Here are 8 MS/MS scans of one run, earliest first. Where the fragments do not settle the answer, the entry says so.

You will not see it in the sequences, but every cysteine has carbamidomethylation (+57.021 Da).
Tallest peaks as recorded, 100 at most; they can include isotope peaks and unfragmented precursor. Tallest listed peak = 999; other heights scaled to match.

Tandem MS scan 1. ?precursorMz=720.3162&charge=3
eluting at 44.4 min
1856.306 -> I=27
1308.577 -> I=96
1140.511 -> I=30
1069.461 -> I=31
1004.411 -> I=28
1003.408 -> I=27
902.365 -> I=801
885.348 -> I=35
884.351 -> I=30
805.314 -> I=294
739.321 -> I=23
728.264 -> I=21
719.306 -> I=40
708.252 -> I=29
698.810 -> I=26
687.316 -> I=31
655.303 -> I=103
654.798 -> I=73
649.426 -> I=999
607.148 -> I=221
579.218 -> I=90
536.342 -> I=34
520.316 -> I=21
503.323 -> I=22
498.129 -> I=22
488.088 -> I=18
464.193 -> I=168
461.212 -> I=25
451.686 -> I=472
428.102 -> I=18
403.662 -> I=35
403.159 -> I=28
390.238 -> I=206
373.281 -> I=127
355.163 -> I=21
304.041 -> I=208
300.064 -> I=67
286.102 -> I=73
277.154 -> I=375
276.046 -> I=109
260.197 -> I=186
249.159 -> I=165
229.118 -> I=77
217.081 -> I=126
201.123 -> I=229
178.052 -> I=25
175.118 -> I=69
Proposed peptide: HSSSSPSSSSSHSSTHRSSSR
Conf.: unlikely, 20%
Not ruled out: SEETADTAPNNEPGDQHSEK as its M+3 isotope - unlikely, 10%
Different peptides fit this precursor.
Fragment matches (top candidate): 175.12 y_1

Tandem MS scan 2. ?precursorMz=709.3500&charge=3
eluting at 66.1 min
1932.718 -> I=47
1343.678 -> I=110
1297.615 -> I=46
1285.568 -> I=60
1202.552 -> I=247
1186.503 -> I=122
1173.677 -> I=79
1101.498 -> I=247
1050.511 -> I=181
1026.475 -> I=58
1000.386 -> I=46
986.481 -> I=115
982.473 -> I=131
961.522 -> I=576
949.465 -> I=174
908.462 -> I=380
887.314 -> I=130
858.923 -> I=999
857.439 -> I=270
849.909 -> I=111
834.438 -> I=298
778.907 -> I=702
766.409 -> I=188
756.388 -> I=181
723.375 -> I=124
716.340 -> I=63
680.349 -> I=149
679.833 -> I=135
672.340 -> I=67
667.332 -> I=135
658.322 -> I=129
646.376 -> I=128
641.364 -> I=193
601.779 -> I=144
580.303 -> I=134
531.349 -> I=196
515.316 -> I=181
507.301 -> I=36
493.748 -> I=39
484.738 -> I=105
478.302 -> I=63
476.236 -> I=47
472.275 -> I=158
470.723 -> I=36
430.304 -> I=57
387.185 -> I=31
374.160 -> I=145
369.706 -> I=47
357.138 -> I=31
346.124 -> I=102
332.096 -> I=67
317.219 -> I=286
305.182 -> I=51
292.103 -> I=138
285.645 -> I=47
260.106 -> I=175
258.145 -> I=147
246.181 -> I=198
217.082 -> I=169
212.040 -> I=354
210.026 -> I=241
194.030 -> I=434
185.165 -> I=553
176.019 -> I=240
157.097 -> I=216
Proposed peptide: SKNVCGHPPVTDGMDTLGLK
Conf.: probable, 90%
Not ruled out: none
Chemical formula: C89H148N26O30S2 | Calculated mass: 2125.0296 Da | Matched intensity: 13% | Cleavages seen: 8 of 19 | Source protein: Beta-2-glycoprotein 1 (LOC106564884, A0A1S3L7A3) | Residues: 21-40
Fragment matches: 834.44 y_8 | 317.22 y_3 | 531.35 y_5 | 1050.51 y_10 | 949.47 y_9 | 646.38 y_6 | 1343.68 y_13 | 672.34 y_13 2+ | 430.30 y_4

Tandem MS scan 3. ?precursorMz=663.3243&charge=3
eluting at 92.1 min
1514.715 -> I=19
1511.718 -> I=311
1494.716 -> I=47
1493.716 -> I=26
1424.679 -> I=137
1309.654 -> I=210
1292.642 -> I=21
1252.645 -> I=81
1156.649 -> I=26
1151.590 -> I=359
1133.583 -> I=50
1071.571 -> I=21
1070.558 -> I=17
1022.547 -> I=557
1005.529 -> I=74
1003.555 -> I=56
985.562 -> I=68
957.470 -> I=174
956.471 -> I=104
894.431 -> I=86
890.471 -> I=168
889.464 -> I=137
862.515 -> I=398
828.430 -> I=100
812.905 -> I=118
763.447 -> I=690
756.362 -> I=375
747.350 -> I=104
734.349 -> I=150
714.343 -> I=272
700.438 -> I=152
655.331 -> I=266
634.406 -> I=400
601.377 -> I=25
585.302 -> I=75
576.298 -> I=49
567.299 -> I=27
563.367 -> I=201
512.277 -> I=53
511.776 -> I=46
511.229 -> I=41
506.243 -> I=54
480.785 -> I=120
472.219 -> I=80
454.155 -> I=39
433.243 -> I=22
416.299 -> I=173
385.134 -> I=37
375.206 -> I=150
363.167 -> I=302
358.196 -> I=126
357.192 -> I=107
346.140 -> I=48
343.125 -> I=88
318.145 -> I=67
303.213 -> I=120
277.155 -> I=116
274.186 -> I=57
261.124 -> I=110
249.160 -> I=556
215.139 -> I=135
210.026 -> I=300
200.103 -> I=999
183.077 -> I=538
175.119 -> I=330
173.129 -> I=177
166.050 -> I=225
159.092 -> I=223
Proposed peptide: unknown

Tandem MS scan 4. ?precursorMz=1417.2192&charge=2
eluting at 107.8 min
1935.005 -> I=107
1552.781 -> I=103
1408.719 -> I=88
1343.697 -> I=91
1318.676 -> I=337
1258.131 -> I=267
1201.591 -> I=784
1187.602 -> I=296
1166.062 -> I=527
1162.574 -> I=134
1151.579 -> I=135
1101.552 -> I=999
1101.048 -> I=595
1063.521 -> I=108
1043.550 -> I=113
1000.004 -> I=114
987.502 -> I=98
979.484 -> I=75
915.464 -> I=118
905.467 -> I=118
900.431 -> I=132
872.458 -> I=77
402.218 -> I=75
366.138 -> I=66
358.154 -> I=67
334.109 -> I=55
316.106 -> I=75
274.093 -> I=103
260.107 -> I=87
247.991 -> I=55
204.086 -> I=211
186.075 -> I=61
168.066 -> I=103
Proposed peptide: MAGLGLYGHYVRPHVGTYLDEAITSI
Conf.: probable, 90%
Not ruled out: none
Chemical formula: C129H197N33O37S | Calculated mass: 2832.4269 Da | Matched intensity: 45% | Cleavages seen: 9 of 25
Fragment matches: 1101.55 b_20 2+ M+1 | 1101.05 b_20 2+ | 1318.68 b_12 | 1162.57 b_11 | 900.43 b_9 | 905.47 b_17 2+ | 1043.55 b_19 2+ | 1063.52 b_10 | 1552.78 b_14 | 1408.72 prec-NH3 2+ | 260.11 b_3 | 358.15 internal YGH

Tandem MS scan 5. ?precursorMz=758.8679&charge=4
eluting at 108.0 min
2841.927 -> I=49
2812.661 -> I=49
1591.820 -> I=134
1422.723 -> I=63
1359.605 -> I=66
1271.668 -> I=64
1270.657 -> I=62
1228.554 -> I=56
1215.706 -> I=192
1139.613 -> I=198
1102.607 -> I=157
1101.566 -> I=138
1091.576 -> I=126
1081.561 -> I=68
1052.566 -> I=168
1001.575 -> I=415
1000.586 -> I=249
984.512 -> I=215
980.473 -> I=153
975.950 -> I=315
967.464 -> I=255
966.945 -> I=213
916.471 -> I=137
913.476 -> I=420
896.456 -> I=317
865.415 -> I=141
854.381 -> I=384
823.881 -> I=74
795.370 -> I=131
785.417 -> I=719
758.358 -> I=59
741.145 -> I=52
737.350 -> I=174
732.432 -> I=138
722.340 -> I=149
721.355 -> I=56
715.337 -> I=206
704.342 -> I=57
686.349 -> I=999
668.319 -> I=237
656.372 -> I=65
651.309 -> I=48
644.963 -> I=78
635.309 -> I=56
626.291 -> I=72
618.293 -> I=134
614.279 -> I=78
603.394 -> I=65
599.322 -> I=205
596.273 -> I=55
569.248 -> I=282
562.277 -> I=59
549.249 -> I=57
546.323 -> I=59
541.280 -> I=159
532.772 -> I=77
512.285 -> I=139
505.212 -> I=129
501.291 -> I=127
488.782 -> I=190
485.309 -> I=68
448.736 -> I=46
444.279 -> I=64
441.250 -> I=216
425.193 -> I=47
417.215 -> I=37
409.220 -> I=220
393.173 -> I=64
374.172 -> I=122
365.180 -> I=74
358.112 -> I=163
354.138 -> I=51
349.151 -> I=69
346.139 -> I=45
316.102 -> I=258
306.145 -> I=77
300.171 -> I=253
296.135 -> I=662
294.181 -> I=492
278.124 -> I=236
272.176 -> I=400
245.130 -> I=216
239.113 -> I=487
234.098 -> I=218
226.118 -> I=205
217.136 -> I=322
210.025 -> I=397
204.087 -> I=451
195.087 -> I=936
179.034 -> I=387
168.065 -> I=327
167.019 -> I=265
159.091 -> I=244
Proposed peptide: GHTFFFKGDHLWN[+0.9840]GFTGPAQVSSAFFK as its M+1 isotope
Conf.: probable, 90%
Not ruled out: none
Chemical formula: C146H195N35O37 | Calculated mass: 3030.4453 Da | Matched intensity: 39% | Cleavages seen: 12 of 26 | Source protein: Hemopexin (hpxb, A0A1S3MVQ2) | Residues: 62-88
Fragment matches: 686.35 y_6 | 195.09 b_2 | 785.42 y_7 | 296.14 b_3 | 294.18 y_2 | 913.48 y_8 | 896.46 y_8-NH3 | 975.95 b_17 2+ | 159.09 imm(W) | 278.12 b_3-H2O | 441.25 y_3 | 984.51 y_9 | 966.95 b_17-H2O 2+ | 226.12 internal GPA | 599.32 y_5 | 541.28 y_10 2+ | 512.29 y_4 | 532.77 y_10-NH3 2+ | 306.15 internal GFT | 1081.56 y_10 | 393.17 internal SSAF | 549.25 b_14 3+ | 635.31 b_11-H2O 2+ | 425.19 b_4-H2O

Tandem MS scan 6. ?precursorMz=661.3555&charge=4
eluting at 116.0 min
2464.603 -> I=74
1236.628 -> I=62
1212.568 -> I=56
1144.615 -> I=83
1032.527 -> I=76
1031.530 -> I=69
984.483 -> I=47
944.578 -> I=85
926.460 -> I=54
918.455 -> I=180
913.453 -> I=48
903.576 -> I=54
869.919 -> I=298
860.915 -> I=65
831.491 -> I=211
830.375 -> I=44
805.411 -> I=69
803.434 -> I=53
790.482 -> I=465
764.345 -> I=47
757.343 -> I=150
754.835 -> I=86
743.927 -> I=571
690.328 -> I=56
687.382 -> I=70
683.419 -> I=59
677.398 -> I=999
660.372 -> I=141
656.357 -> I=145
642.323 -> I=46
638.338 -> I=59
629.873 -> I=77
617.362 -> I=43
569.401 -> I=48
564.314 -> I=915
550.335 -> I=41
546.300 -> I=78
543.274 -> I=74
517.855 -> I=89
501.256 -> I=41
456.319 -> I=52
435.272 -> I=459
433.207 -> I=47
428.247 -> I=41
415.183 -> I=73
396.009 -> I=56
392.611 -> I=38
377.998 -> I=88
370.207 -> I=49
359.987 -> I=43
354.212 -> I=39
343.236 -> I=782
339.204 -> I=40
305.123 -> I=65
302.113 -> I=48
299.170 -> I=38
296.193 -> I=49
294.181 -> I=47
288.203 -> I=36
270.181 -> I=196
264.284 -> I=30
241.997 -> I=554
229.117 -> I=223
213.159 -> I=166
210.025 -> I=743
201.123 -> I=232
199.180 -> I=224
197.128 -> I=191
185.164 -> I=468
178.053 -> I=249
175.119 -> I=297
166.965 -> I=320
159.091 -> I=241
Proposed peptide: IVGAWDSEKHISQGTEILIEFIR as its M+1 isotope
Conf.: confident, 99%
Not ruled out: none
Chemical formula: C120H189N31O36 | Calculated mass: 2640.3912 Da | Matched intensity: 43% | Cleavages seen: 12 of 22
Fragment matches: 677.40 y_5 | 564.31 y_4 | 185.16 a_2 | 790.48 y_6 | 435.27 y_3 | 869.92 b_16 2+ | 175.12 y_1 | 159.09 imm(W) | 201.12 internal IS | 270.18 b_3 | 213.16 b_2 | 546.30 y_4-H2O | 805.41 b_15 2+ | 860.92 b_16-H2O 2+ | 1236.63 b_11 | 926.46 b_17 2+ | 903.58 y_7 | 302.11 internal WD | 642.32 b_6 | 339.20 y_5 2+ | 288.20 y_2

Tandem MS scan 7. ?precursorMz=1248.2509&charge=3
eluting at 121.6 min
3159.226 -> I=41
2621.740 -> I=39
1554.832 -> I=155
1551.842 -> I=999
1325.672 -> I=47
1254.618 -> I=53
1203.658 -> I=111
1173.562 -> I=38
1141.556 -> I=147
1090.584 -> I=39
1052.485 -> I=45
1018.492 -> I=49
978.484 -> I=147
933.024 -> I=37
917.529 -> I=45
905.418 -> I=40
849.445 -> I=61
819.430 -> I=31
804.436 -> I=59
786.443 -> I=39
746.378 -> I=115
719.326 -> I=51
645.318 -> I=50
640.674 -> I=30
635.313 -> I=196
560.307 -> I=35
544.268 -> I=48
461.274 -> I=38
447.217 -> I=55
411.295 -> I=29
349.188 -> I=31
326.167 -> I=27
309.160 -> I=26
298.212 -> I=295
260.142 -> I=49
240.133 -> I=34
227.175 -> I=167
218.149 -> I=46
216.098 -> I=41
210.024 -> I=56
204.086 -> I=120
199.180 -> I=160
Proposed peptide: VDFNKDWIQYKEGFGYLSPDDTTEFWLGNEK as its M+1 isotope
Conf.: possible, 60%
Not ruled out: none
Fragment matches: 746.38 y_6 | 447.22 y_4 | 719.33 b_6 | 1018.49 b_8 | 1052.49 b_17 2+ | 905.42 b_7 | 560.31 y_5

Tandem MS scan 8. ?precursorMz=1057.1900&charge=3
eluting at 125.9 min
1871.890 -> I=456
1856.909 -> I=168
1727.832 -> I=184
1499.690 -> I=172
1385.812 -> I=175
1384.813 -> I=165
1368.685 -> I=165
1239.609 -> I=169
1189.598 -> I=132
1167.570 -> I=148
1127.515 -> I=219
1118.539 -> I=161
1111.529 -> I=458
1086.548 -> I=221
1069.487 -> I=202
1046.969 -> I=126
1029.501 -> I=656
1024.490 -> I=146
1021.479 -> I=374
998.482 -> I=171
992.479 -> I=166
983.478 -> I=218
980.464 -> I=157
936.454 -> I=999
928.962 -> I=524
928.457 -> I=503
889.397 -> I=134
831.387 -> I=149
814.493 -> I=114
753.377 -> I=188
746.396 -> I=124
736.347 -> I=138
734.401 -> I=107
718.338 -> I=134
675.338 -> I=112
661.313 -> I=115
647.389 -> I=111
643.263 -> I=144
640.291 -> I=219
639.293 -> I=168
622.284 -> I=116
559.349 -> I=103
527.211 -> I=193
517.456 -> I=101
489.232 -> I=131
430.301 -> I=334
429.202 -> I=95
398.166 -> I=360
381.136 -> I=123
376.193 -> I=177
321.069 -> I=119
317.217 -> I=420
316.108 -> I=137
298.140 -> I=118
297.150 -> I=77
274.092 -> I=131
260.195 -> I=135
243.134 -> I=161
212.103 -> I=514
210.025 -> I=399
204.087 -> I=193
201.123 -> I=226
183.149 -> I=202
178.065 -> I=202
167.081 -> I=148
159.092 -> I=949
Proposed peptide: TGSPNGEELILWPLYDQKEEYM[+15.9949]ELGLK as its M+1 isotope
Conf.: likely, 80%
Not ruled out: TGSPNGEELILWP[+15.9949]LYDQKEEYMELGLK as its M+1 isotope - unlikely, 10%
The peaks do not settle the modification site.
Fragment matches (top candidate): 936.45 y_15 2+ | 159.09 imm(W) | 1029.50 y_16 2+ | 1871.89 y_15 | 317.22 y_3 | 398.17 internal PNGE | 430.30 y_4 | 640.29 internal PNGEEL | 1127.52 y_9 | 527.21 internal PNGEE | 998.48 b_10 | 980.46 b_10-H2O | 831.39 y_13 2+ | 643.26 b_7 | 260.20 y_2 | 489.23 internal PLYD | 559.35 y_5

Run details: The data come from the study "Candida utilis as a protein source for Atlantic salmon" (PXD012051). The material is from Salmo salar. Experimental condition: material: blood plasma. Protease: trypsin. Data were collected on Q Exactive.